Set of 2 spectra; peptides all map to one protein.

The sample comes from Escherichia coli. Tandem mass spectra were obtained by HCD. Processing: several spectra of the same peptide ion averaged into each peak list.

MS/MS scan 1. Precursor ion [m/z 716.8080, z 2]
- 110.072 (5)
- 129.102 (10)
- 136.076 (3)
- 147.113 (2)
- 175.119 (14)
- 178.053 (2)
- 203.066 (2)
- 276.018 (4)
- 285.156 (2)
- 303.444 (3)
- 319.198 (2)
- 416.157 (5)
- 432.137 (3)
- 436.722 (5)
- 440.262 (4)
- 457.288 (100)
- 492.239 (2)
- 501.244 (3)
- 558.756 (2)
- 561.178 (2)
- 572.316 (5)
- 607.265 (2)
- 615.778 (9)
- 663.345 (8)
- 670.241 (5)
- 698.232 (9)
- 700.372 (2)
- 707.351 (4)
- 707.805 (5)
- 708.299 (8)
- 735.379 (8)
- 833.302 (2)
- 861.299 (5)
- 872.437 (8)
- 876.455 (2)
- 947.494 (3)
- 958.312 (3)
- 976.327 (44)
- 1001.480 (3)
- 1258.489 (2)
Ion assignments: immonium H (110.072); immonium Y (136.076); y1 (175.119); b2 (203.066); internal-HYD (416.157); b4 (432.137); y7²⁺ (436.722); y4-NH3 (440.262); y4 (457.288); y8-H2O²⁺ (492.239); y8²⁺ (501.244); y9²⁺ (558.756); b5 (561.178); y5 (572.316); y10-NH3²⁺ (607.265); y10²⁺ (615.778); a6 (670.241); b6 (698.232); parent-H2O²⁺ (707.805); parent-NH3²⁺ (708.299); y6 (735.379); a7 (833.302); b7 (861.299); y7 (872.437); b8-H2O (958.312); b8 (976.327); y8 (1001.480); b11 (1258.489)
Interpretation: SDNDEHYDPGKR (high)

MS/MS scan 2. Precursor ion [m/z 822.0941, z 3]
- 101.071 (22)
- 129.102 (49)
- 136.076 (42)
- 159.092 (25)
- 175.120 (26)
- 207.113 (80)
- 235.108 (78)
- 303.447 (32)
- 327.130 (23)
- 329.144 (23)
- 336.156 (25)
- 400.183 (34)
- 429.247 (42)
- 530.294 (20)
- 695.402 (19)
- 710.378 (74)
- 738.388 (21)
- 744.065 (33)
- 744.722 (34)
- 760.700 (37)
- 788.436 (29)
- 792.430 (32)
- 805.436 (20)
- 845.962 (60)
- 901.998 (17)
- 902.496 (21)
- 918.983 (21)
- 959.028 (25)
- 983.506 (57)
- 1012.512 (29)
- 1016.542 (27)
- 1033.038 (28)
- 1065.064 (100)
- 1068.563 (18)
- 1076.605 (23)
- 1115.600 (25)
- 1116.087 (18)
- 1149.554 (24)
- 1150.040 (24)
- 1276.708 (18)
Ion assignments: y1 (175.120); a2 (207.113); b2 (235.108); internal-PDN (327.130); b3 (336.156); y10-NH3²⁺ (530.294); y13²⁺ (695.402); y20³⁺ (710.378); y21³⁺ (744.065); y15²⁺ (788.436); y7 (805.436); y17²⁺ (901.998); y17²⁺ M+1 (902.496); y18²⁺ (959.028); y19²⁺ (1016.542); y20²⁺ (1065.064); y10 (1076.605); y21²⁺ (1115.600); y21²⁺ M+1 (1116.087); y12 (1276.708)
Interpretation: SFTPDNINADISLGTLSGKTKER (high)

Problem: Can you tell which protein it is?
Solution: Protease 7 (ompT, P09169).

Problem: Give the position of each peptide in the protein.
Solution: SFTPDNINADISLGTLSGKTKER (26-48), SDNDEHYDPGKR (227-238).

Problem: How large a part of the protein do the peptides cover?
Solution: Covered residues: 35/317 (11%).